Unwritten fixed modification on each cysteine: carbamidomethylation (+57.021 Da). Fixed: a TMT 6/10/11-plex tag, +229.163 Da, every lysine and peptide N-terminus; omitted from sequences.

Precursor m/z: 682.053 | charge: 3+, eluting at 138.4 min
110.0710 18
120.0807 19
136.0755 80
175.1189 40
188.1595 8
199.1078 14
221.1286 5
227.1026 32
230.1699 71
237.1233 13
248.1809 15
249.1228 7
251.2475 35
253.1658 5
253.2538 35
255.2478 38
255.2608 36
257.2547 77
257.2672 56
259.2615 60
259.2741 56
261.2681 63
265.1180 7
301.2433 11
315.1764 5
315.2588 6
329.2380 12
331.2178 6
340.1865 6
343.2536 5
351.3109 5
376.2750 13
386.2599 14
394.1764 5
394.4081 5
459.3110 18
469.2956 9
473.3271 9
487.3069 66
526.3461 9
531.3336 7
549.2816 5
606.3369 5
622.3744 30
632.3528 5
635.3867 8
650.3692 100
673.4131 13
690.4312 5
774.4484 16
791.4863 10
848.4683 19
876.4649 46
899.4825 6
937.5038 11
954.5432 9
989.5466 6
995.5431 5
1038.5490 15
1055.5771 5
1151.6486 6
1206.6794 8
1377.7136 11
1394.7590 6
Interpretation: VGTYPELTYTFVIRR (high)
Mods: only the fixed ones; Formula: C93[13C]4H151N22[15N]O25; Share of listed intensity explained: 45%; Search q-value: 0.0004; Organism: Mytilus galloprovincialis; Measured neutral mass: 2043.137 Da; Stretches of unproven order: P5-E6, F11-I13
Peak annotations:
- 120.0807: Imm-F
- 136.0755: Imm-Y
- 175.1189: y1
- 230.1699: cleaved tag
- 301.2433: a1
- 329.2380: b1
- 331.2178: y2
- 340.1865: internal-PEL
- 386.2599: b2
- 459.3110: a3
- 469.2956: b3-H2O
- 487.3069: b3
- 526.3461: y4-NH3
- 622.3744: a4
- 632.3528: b4-H2O
- 650.3692: b4
- 673.4131: y5-NH3
- 690.4312: y5
- 791.4863: y6
- 848.4683: a6
- 876.4649: b6
- 954.5432: y7
- 989.5466: b7
- 1151.6486: y9-NH3
- 1394.7590: y11

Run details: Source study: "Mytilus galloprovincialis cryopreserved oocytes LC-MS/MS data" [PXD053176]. The sample comes from Mytilus galloprovincialis. Conditions of this sample: material: oocytes; multiplexed conditions: seawater control, DMSO 1.5 M, ethylene glycol 1.5 M, each cryoprotectant with flash freezing or monitored slow freezing; fraction: 8. Digestion: trypsin. MS instrument: LTQ Orbitrap Elite.